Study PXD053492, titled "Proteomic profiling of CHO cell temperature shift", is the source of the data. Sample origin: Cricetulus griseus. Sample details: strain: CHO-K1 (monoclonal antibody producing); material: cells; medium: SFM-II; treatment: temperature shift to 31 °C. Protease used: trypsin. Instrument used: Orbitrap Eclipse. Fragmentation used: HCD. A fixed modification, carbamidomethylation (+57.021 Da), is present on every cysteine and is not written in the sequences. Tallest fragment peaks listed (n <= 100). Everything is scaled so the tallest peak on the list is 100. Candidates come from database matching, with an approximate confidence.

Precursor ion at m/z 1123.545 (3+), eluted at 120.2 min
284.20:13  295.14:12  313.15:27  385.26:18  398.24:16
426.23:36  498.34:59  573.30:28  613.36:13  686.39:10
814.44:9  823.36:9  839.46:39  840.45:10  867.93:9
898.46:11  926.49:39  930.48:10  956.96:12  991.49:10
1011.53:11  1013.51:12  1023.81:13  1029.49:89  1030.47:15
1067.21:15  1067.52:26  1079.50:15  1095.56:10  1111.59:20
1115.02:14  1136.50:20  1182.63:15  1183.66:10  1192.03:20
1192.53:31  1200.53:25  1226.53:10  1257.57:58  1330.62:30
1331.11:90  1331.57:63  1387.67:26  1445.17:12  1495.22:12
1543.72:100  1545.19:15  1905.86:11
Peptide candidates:
1. GIIPTNLFLQDEDEDEDELAGKSPEDLPLR (0.90)
Mods: none; Calculated mass: 3367.6307 Da; Cleavages seen: 12 of 29; Protein match: Wolframin (Wfs1, G3GWD5); Location: 257-286; Protein's organism: Cricetulus griseus; Precursor neutral mass: 3367.613 Da
Ions assigned:
y23(2+) iso1 1331.11
y4 498.34
y8 926.49
y7 839.46
internal-IPTN 426.23
y21-NH3(2+) iso1 1192.53
y23(2+) 1330.62
internal-PTNLF 573.30
internal-PTN 313.15
y21(2+) 1200.53
y10 1111.59
y20(2+) 1136.50
y21-NH3(2+) 1192.03
y3 385.26
y11 1182.63
y5 613.36
b3 284.20
y17(2+) 956.96
internal-PTNLFL 686.39